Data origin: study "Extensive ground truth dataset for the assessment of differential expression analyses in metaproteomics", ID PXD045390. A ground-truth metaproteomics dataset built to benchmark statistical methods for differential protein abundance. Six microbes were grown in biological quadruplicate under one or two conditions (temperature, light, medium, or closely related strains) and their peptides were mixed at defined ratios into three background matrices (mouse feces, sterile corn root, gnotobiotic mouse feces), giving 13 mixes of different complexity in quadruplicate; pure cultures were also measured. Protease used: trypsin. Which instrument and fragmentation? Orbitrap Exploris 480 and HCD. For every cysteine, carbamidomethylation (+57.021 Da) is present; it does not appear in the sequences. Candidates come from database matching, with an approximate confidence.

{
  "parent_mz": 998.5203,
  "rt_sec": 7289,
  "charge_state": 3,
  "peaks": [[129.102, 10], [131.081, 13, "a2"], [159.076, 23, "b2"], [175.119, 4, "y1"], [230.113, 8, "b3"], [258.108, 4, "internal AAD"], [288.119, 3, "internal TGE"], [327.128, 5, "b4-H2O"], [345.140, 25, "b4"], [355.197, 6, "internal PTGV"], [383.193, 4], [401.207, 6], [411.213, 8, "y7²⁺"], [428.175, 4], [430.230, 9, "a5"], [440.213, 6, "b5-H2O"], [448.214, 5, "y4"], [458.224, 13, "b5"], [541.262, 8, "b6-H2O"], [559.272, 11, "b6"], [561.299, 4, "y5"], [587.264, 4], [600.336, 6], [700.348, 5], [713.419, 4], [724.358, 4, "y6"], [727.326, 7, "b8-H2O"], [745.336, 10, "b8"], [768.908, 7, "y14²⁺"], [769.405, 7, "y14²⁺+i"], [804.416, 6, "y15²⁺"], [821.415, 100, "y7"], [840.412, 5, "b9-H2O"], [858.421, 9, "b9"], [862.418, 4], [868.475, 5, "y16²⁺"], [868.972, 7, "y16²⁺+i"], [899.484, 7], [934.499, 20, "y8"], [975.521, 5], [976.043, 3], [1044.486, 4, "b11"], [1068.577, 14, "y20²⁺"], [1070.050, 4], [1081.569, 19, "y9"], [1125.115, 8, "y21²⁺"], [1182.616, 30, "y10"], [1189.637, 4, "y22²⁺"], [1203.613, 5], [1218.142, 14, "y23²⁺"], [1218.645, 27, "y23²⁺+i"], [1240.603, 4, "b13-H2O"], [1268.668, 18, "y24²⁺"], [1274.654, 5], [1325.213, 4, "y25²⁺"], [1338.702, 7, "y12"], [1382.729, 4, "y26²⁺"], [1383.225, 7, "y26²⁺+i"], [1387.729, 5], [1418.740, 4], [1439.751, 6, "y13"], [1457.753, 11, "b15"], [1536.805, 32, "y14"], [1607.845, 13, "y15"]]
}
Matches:
#1 SAADLTGELGETLKAPTGVTFLPYLSGER	65%
#2 SAADLTGEIGETLKAPTGVTFLPYLSGER	30%
Observed mass: 2992.539 Da